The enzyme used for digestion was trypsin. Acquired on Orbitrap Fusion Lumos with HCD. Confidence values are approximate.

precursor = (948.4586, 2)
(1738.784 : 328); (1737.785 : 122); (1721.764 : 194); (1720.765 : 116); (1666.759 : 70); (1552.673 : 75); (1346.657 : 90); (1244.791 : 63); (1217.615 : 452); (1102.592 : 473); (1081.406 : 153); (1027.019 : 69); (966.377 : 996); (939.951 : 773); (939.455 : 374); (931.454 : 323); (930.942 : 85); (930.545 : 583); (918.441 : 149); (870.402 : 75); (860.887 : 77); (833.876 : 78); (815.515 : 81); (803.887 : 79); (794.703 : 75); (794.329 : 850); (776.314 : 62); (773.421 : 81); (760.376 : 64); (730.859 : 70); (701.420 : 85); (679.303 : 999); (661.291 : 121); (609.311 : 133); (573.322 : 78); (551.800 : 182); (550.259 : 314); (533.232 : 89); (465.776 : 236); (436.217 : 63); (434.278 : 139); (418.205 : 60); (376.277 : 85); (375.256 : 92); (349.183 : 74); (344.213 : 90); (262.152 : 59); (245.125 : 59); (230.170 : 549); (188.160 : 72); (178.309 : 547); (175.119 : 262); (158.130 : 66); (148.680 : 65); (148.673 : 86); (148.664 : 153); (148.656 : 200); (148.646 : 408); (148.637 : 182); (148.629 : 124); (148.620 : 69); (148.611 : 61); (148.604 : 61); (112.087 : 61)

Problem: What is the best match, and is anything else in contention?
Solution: [+229.1629]-NNK[+229.1629]DGDDENSSSR - 0.99

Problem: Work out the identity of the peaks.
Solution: 112.09 imm R-NH3, 175.12 y1, 230.17 cleaved tag, 245.13 y2-NH3, 262.15 y2, 344.21 b1, 349.18 y3, 418.21 y4-H2O, 436.22 y4, 533.23 y5-NH3, 550.26 y5, 551.80 b6++, 609.31 b7++, 661.29 y6-H2O, 679.30 y6, 730.86 b9++, 776.31 y7-H2O, 794.33 y7, 815.52 b3, 930.55 b4, 939.46 precursor-H2O++, 939.95 precursor-NH3++, 966.38 y9, 1081.41 y10, 1102.59 b6, 1217.62 b7, 1346.66 b8